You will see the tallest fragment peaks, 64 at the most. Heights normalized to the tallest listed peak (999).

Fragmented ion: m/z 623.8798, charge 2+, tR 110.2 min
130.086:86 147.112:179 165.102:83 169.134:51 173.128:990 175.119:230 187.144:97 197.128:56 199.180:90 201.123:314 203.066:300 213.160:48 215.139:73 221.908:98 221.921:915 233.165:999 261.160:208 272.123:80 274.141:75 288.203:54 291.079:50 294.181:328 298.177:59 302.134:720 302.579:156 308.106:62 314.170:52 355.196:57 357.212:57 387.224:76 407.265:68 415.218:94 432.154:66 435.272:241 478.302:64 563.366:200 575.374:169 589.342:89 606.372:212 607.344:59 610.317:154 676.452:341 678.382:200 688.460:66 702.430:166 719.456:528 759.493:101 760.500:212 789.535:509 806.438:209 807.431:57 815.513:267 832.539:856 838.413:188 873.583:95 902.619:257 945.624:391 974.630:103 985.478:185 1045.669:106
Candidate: SDVILLK[+43.0058]FLR (probable)
Calculated monoisotopic mass: 1245.7445 Da; Precursor mass error: +0.4 ppm; Cleavages seen: 8 of 9; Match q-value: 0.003; Neutral mass: 1245.745 Da
Ion assignments:
130.086 86 unknown
147.112 179 unknown
165.102 83 unknown
169.134 51 unknown
173.128 990 unknown
175.119 230 y1
187.144 97 unknown
197.128 56 unknown
199.180 90 unknown
201.123 314 unknown
203.066 300 b2
213.160 48 unknown
215.139 73 unknown
221.908 98 unknown
221.921 915 unknown
233.165 999 unknown
261.160 208 unknown
272.123 80 unknown
274.141 75 a3
288.203 54 y2
291.079 50 unknown
294.181 328 unknown
298.177 59 unknown
302.134 720 b3
302.579 156 unknown
308.106 62 unknown
314.170 52 unknown
355.196 57 unknown
357.212 57 unknown
387.224 76 a4
407.265 68 unknown
415.218 94 b4
432.154 66 unknown
435.272 241 y3
478.302 64 unknown
563.366 200 unknown
575.374 169 unknown
589.342 89 y4-NH3
606.372 212 y4
607.344 59 unknown
610.317 154 unknown
676.452 341 unknown
678.382 200 unknown
688.460 66 unknown
702.430 166 y5-NH3
719.456 528 y5
759.493 101 unknown
760.500 212 unknown
789.535 509 unknown
806.438 209 unknown
807.431 57 unknown
815.513 267 y6-NH3
832.539 856 y6
838.413 188 unknown
873.583 95 unknown
902.619 257 unknown
945.624 391 y7
974.630 103 unknown
985.478 185 unknown
1045.669 106 unknown

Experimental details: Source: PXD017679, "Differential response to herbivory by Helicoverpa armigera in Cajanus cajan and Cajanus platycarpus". The sample material stems from Cajanus cajan. Sample details: material: leaf. The protease used was trypsin. The peptides were measured on Q Exactive HF.